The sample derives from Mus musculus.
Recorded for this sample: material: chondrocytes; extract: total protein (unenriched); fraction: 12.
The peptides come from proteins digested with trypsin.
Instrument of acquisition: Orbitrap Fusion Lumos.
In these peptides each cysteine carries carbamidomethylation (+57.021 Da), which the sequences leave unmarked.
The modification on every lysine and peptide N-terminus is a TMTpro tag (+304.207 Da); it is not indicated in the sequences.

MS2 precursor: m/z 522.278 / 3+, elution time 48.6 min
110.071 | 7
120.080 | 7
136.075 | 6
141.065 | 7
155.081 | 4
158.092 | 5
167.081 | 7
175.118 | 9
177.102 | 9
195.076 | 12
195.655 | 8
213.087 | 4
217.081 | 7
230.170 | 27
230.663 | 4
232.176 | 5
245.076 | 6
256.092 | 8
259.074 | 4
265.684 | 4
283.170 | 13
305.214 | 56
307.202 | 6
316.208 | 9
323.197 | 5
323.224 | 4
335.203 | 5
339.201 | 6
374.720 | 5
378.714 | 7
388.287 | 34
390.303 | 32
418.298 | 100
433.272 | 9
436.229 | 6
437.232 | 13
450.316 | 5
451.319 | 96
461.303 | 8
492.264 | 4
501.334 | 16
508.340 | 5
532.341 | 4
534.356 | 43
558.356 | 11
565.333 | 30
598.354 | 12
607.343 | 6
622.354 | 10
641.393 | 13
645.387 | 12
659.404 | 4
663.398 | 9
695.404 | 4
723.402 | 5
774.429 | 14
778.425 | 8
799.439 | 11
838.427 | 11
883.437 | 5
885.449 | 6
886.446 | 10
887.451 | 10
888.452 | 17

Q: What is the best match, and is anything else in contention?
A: IM[Oxidation]GTDEM[Oxidation]K [0.99]

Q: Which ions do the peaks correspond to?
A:
* 305.214 = tag ion
* 390.303 = a1
* 418.298 = b1
* 451.319 = y1
* 501.334 = b2-CH4SO
* 534.356 = y2-CH4SO
* 558.356 = b3-CH4SO
* 565.333 = b2
* 598.354 = y2
* 622.354 = b3
* 659.404 = b4-CH4SO
* 663.398 = y3-CH4SO
* 695.404 = a4
* 723.402 = b4
* 774.429 = b5-CH4SO
* 778.425 = y4-CH4SO
* 838.427 = b5

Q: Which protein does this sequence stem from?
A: Annexin A8 (Anxa8, O35640), residues 193 to 200.